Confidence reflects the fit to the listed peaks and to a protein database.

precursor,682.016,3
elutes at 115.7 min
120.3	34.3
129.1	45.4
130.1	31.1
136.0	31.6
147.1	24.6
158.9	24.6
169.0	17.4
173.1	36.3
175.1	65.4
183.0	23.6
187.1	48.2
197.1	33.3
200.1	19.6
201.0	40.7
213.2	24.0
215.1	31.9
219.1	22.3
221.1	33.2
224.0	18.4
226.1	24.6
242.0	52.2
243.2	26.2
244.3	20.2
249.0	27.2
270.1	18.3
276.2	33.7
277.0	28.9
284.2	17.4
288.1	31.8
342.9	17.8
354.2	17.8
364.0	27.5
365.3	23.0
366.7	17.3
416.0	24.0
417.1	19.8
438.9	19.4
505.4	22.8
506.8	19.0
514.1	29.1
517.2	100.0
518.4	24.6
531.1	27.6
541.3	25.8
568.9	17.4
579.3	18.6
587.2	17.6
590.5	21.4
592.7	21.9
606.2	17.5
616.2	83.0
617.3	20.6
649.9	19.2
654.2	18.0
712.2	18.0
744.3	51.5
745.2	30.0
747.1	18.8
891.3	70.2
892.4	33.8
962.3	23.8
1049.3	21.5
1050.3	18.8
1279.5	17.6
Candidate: ASTIFSTGTESAFQVTQIR
Certainty: firm
Close rivals: -
Modifications: none
Chemical formula: C89H142N24O31
Calculated monoisotopic mass: 2043.0273 Da
Explained intensity: 39%
Protein match: Zinc finger ZZ-type and EF-hand domain-containing protein 1 (ZZEF1, O43149)
Location: 568-586
Protein's organism: Homo sapiens
Observed mass: 2043.026 Da
Stretches of unproven order: A1-S2, T3-G8, T9-E10
Peak identities:
- 517.2: y4
- 616.2: y5
- 891.3: y7
- 175.1: y1
- 242.0: b3-H2O
- 744.3: y6
- 120.3: imm F
- 892.4: y7 13C
- 288.1: y2
- 745.2: y6 13C
- 158.9: b2
- 416.0: y3
- 962.3: y8
- 1049.3: y9
- 617.3: y5 13C
- 579.3: a6
- 270.1: y2-H2O
- 1279.5: y11

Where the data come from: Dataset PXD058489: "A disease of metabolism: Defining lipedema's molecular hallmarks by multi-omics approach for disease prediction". Taxon: Homo sapiens. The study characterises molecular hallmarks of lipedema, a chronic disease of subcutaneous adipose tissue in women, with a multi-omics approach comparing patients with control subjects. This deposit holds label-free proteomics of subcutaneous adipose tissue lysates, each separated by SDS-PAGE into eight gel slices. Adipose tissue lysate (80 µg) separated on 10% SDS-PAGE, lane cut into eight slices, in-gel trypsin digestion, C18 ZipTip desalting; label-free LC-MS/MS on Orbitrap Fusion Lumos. Sample details: run type: fraction series; material: subcutaneous adipose tissue; fraction: gel slice 1. Digested with trypsin. Note that the instrument was Orbitrap Fusion Lumos. Fragment tolerance: 0.5 m/z.